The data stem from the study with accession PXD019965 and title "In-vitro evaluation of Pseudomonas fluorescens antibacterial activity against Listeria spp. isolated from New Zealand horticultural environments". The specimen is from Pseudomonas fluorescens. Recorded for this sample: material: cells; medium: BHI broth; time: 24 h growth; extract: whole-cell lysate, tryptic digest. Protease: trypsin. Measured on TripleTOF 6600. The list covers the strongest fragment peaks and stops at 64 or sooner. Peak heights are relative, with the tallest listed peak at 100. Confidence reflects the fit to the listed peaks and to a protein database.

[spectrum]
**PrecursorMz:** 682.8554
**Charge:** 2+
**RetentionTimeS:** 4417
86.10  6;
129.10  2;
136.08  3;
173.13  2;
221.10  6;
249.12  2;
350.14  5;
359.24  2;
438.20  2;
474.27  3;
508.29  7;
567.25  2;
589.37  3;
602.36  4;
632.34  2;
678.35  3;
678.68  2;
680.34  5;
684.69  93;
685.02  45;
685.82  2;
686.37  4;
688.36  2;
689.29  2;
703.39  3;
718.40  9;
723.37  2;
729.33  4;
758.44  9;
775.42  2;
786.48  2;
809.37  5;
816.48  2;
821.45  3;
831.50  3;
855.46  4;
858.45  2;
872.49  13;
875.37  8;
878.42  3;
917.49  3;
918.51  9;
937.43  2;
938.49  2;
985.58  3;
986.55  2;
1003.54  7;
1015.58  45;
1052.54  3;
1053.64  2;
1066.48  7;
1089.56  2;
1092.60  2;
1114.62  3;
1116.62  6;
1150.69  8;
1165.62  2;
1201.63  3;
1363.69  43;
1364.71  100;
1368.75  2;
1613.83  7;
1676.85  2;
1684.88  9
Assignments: 589.37 y5 | 718.40 y6 +E | 831.50 y7 +I | 918.51 y8 +S | 1015.58 y9 +P | 508.29 y9²⁺ | 1201.63 y11 +GE | 350.14 b3 +YGE | 1089.56 b10 | 1364.71 precursor | 86.10 immonium L/I | 136.08 immonium Y
Candidates, best first:
- YGEPSIETVLTR (toss-up, 50%)
- YGEPSLETVLTR (toss-up, 50%)
The I/L forms fit the peaks equally well.
Observed mass: 1363.696 Da